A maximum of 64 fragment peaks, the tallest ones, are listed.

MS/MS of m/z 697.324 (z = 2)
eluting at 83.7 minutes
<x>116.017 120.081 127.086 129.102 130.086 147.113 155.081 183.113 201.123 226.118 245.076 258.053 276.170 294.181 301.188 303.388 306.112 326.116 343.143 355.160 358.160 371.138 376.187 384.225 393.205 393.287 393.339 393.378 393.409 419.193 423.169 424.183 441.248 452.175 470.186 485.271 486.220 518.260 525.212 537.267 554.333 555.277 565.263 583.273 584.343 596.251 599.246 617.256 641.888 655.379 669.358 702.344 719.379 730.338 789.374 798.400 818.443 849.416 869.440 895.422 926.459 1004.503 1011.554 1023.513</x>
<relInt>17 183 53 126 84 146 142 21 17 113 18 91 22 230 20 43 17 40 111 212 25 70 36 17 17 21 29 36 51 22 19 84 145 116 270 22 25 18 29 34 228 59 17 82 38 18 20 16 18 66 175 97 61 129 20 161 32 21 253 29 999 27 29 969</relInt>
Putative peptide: C(+57.02)N(-17.03)LPGAEDLFFK (prob. 75%)
Observed mass: 1392.633 Da
Peaks accounted for: F immonium = 120.08, internal PG-28 = 127.09, y1-18 = 129.10, y1-17 = 130.09, y1 = 147.11, internal PG = 155.08, internal PGA = 226.12, internal ED = 245.08, b2 = 258.05, y2-18 = 276.17, y2 = 294.18, a3 = 343.14, internal PGAE = 355.16, internal EDL = 358.16, b3 = 371.14, internal DLF = 376.19, y3 = 441.25, internal PGAED = 470.19, b5 = 525.21, y4 = 554.33, internal PGAEDL = 583.27, b6 = 596.25, y5 = 669.36, y6 = 798.40, y7 = 869.44, y8 = 926.46, y9 = 1023.51

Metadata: organism=Schistosoma mansoni. Sample conditions: material: esophageal fragment of adult worm; time: adult, 45 days after mouse infection. The digest was prepared with trypsin. Acquired on Q Exactive HF.